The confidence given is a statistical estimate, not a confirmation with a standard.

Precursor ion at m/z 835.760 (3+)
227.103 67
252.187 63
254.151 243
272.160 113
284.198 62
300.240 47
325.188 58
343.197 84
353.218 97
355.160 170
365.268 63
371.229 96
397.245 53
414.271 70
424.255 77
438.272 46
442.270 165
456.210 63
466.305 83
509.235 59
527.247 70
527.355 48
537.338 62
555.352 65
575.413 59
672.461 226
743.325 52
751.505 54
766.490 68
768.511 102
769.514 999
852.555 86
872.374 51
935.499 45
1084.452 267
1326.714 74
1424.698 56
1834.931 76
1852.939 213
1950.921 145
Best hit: ASLVALPEQTASEEET(ph)PPPLLTK(+4)
Confidence in the match: fairly confident
Other possibilities: ASLVALPEQTAS(ph)EEETPPPLLTK(+4), doubtful
Positional isomers that this scan does not fully resolve.
PTMs: phosphorylation on T16 and a SILAC label on K23; Molecular formula: C107H174[2H]4N25O41P; Intensity explained: 76%; Protein: Apoptotic chromatin condensation inducer in the nucleus (ACIN1, Q9UKV3); Organism: Homo sapiens; Measured neutral mass: 2504.258 Da; Order not shown by the fragments: A1-L3, P7-A11, S12-T16, P19-L20, T22-K23
Assignments for the leading candidate:
y2 252.187
y3 365.268
y5 575.413
y6 672.461
y7 769.514
y12 1424.698
y17 1950.921
b3 272.160
b4 371.229
b5 442.270
b6 555.352
y7-H2O 751.505
y8-H3PO4 852.555
y12-H3PO4 1326.714
y17-H3PO4 1852.939
b3-H2O 254.151
b4-H2O 353.218
b5-H2O 424.255
b6-H2O 537.338
a5 414.271
a6 527.355
int(PE) 227.103
int(LVA) 284.198
int(PEQ) 355.160
int(PEQT) 456.210
int(PEQTA) 527.247

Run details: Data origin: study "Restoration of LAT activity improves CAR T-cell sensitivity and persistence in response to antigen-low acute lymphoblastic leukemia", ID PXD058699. The biological material was derived from Homo sapiens. Enzymatic digestion was performed using trypsin. Tandem mass spectra were obtained on Q Exactive HF-X. Fragments with a clear isotope pattern were recalculated as singly charged ions.